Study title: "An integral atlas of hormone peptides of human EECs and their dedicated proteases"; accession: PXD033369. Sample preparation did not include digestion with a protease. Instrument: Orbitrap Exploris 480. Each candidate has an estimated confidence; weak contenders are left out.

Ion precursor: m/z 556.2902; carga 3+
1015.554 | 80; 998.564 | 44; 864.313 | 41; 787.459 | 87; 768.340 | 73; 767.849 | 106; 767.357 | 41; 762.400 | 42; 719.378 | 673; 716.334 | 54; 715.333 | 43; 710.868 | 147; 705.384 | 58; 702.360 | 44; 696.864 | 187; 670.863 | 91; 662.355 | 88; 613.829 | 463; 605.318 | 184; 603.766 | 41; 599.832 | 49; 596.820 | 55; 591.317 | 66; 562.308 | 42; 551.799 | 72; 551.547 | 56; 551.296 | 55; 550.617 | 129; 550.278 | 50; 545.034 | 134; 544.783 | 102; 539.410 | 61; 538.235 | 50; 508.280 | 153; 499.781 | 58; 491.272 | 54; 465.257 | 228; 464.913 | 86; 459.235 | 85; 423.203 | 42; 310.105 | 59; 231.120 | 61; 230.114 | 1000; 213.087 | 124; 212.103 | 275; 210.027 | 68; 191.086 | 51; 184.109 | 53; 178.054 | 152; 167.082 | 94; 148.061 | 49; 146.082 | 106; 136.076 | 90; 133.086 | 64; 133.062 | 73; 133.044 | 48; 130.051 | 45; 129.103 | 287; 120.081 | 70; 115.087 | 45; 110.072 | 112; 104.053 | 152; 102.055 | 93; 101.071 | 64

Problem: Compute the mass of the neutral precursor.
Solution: That works out to 1665.849 Da: (m/z − 1.00728) × 3.

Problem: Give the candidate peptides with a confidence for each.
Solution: RPPNPPKPMPNPNPN
Confidence in the match: 99%

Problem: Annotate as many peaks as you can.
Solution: imm M = 104.05; y1 = 133.06; y2-H2O = 212.10; y2-NH3 = 213.09; y2 = 230.11; y2 isotope = 231.12; y4-H2O = 423.20; b4 = 465.26; b9++ = 508.28; precursor-NH3+++ = 550.62; b5 = 562.31; b11-NH3++ = 605.32; b11++ = 613.83; b12++ = 662.36; b13-NH3++ = 710.87; b13++ = 719.38; b7 = 787.46; b9 = 1015.55

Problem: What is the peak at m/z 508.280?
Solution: The peak at m/z 508.280 comes from b9++, that is, the first 9 residues (RPPNPPKPM), charge 2+.

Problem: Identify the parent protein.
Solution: CD99 antigen (CD99, P14209), residues 68 to 82.

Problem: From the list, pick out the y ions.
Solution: y1 and y2.

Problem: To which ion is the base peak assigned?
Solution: The signal at m/z 230.114 corresponds to y2, namely the last 2 residues (PN), charge 1+.